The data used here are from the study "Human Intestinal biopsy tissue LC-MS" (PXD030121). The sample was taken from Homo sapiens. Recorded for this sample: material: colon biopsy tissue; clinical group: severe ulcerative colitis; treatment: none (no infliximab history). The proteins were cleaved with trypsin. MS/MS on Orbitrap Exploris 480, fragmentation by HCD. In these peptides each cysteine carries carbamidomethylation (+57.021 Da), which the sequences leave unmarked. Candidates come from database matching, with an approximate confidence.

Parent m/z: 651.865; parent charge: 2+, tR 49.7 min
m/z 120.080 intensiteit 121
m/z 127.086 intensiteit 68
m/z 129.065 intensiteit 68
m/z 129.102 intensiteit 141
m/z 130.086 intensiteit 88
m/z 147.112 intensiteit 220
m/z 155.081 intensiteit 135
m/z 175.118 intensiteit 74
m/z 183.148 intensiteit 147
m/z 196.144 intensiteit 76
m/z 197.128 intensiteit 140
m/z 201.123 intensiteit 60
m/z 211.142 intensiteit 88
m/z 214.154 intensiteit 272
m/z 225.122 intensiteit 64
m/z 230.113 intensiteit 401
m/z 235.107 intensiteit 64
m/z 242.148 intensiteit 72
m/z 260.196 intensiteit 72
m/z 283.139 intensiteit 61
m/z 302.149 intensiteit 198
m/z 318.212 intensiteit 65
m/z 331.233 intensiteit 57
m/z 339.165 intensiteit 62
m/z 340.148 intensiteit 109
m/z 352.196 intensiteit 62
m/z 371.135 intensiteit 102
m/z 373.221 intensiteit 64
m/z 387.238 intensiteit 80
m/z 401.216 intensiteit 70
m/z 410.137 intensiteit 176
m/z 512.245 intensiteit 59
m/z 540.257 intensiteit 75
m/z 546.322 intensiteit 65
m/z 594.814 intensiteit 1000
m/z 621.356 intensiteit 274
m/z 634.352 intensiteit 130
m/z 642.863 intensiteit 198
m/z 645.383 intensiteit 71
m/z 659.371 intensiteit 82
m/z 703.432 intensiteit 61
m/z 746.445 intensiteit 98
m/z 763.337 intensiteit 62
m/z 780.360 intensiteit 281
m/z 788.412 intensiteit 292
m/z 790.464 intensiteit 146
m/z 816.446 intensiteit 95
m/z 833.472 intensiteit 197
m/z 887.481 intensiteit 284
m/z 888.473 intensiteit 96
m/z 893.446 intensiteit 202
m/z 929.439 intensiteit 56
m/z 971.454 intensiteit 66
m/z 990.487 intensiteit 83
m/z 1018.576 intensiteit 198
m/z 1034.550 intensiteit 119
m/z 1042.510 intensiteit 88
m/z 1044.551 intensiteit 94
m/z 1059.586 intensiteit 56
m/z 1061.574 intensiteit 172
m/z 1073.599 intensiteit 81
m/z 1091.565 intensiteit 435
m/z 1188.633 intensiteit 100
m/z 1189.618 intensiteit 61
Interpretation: QIDLSTVDLK(carb)K
Probability correct: 90%
Mods: carbamylation on K10
Elemental formula: C56H99N15O20
Explained intensity: 24%
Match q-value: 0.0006
Protein match: Mesencephalic astrocyte-derived neurotrophic factor (MANF, P55145)
Location: 124-134
Precursor neutral mass: 1301.715 Da
Order not shown by the fragments: Q1-I2, D3-L4, D8-L9
Peak annotations: 129.102 -> y1-H2O; 130.086 -> y1-NH3; 147.112 -> y1; 214.154 -> a2; 225.122 -> b2-NH3; 242.148 -> b2; 318.212 -> y2; 339.165 -> b3-H2O; 340.148 -> b3-NH3; 540.257 -> b5-NH3; 546.322 -> y4; 642.863 -> precursor-H2O^2+; 645.383 -> y5; 746.445 -> y6; 816.446 -> y7-NH3; 833.472 -> y7; 1044.551 -> y9-NH3; 1061.574 -> y9